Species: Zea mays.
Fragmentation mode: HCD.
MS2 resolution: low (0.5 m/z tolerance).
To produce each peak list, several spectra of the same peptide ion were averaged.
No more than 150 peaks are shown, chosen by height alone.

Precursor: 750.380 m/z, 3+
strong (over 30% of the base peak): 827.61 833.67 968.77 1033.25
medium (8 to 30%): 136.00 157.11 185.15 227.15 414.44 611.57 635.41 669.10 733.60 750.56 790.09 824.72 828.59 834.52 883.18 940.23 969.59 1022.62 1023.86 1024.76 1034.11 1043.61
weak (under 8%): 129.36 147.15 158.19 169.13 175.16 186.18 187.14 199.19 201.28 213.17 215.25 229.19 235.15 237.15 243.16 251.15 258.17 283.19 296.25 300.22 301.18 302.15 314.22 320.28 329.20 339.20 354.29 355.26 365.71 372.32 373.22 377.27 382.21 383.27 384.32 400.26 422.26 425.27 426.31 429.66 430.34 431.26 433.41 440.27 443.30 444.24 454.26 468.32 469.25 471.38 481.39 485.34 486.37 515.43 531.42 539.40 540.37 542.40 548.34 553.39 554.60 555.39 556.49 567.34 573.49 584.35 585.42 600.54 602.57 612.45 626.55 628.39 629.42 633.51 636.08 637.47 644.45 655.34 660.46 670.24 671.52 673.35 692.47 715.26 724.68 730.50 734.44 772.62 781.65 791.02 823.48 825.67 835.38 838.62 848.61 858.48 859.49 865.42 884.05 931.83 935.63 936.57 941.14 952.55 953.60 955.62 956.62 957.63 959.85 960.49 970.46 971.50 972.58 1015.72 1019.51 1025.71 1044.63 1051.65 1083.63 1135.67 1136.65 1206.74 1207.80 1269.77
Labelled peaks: y1 = 175.16 | y5 = 553.39 | y8 = 865.42 | y11++ = 611.57 | y12++ = 669.10 | y13++ = 733.60 | y14++ = 790.09 | y15++ = 833.67 | y16++ = 883.18 | y17++ = 940.23 | y18++ = 968.77 | y19++ = 1033.25 | b2 = 185.15 | b3 = 314.22 | b5 = 485.34 | b6 = 584.35 | a2 or y1-H2O = 157.11 | y15-H2O++ or y15-NH3++ = 824.72
ID: ALEGNVSLEDLNEGVRPGHSR (prob. 99%)
Explained intensity: 40%
Residues the ladder does not order: A1-L2, L11-E13, G14-R16, P17-S20